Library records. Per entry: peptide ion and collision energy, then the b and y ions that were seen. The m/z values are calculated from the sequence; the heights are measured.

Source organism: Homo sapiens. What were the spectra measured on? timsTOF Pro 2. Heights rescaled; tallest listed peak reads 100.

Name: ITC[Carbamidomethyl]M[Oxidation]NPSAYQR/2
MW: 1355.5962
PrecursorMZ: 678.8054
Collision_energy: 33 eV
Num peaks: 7
466.241 39 y3
624.310 60 y5
636.248 100 b5
721.363 70 y6
835.406 78 y7
1142.472 19 y9
1243.519 24 y10

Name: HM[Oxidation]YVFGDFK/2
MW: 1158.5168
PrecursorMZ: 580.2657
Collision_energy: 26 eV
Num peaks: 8
294.181 75 y2
547.233 100 b4
613.298 62 y5
694.302 87 b5
866.350 69 b7
875.430 59 y7
1013.419 53 b8
1022.465 42 y8

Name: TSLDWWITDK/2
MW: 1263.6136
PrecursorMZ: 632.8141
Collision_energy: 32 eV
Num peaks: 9
262.140 100 y2
363.187 73 y3
476.271 68 y4
603.277 80 b5
662.351 51 y5
848.430 50 y6
963.457 16 y7
1076.541 47 y8
1163.573 15 y9

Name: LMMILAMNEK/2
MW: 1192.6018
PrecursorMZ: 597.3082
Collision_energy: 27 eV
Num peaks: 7
390.198 62 y3
489.256 19 b4
592.276 100 y5
705.360 54 y6
818.444 26 y7
949.485 50 y8
1080.525 57 y9

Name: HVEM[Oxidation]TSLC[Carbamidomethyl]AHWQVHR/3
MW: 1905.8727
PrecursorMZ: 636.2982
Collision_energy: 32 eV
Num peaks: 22
237.135 4 b2
407.692 64 b7²⁺
411.246 29 y3
513.213 30 b4
539.305 23 y4
591.755 100 b10²⁺
614.260 34 b5
647.317 56 y10²⁺
684.795 27 b11²⁺
701.292 33 b6
725.384 58 y5
748.824 30 b12²⁺
771.359 33 y12²⁺
835.880 57 y13²⁺
862.443 38 y6
866.888 62 b14²⁺
885.414 77 y14²⁺
933.480 29 y7
974.407 27 b8
1045.444 21 b9
1093.511 31 y8
1293.627 26 y10

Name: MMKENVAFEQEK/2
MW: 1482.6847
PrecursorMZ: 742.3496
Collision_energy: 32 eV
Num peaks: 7
680.325 100 y5
733.337 61 b6
751.362 82 y6
850.430 28 y7
964.473 87 y8
1080.485 57 b9
1093.516 35 y9

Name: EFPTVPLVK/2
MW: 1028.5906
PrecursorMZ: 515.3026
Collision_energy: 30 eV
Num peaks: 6
246.181 48 y2
359.265 5 y3
456.318 68 y4
555.386 33 y5
656.434 55 y6
753.487 100 y7

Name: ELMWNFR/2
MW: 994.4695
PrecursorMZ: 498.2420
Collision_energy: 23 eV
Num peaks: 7
243.134 60 b2
374.174 50 b3
436.230 50 y3
622.310 100 y4
674.297 54 b5
753.350 64 y5
866.434 19 y6

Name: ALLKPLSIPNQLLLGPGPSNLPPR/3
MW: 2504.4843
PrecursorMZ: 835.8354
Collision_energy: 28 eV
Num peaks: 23
369.224 58 y3
426.307 57 b4
467.759 59 y9²⁺
482.309 27 y4
496.270 69 y10²⁺
552.812 47 y11²⁺
588.361 56 b11²⁺
596.352 45 y5
644.903 67 b12²⁺
701.445 67 b13²⁺
757.987 44 b14²⁺
780.436 19 y7
786.498 50 b15²⁺
835.473 37 y16²⁺
836.560 25 b8
837.458 100 y8
863.535 71 b17²⁺
934.510 52 y9
935.531 45 y18²⁺
991.532 56 y10
1069.141 65 b21²⁺
1104.616 45 y11
1401.883 57 b13

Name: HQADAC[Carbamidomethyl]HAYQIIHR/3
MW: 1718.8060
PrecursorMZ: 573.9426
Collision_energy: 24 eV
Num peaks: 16
410.661 73 b7²⁺
425.262 37 y3
446.180 76 b8²⁺
523.226 66 b5
527.712 64 b9²⁺
538.346 36 y4
634.819 67 y10²⁺
666.405 65 y5
683.257 38 b6
692.333 87 y11²⁺
704.825 67 b12²⁺
727.852 100 y12²⁺
791.881 55 y13²⁺
829.468 21 y6
891.353 24 b8
900.505 61 y7

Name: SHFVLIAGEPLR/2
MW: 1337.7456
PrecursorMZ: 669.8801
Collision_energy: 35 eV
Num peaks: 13
225.098 64 b2
372.167 68 b3
385.256 46 y3
471.235 33 b4
571.320 77 y5
584.319 64 b5
642.357 55 y6
697.403 25 b6
755.441 39 y7
868.525 50 y8
954.504 48 b9
967.594 100 y9
1114.662 11 y10

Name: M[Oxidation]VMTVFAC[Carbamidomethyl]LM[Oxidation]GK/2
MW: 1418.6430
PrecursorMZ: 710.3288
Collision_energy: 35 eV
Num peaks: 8
378.152 100 b3
479.199 53 b4
695.321 47 y6
796.373 31 b7
842.390 57 y7
941.458 84 y8
1042.506 46 y9
1173.547 50 y10

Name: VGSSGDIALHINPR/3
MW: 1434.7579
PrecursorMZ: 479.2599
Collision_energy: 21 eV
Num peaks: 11
331.161 79 b4
386.215 57 y3
467.285 65 y8²⁺
553.309 47 y10²⁺
596.825 62 y11²⁺
636.358 31 y5
640.341 48 y12²⁺
668.852 100 y13²⁺
749.442 24 y6
820.479 34 y7
1105.611 22 y10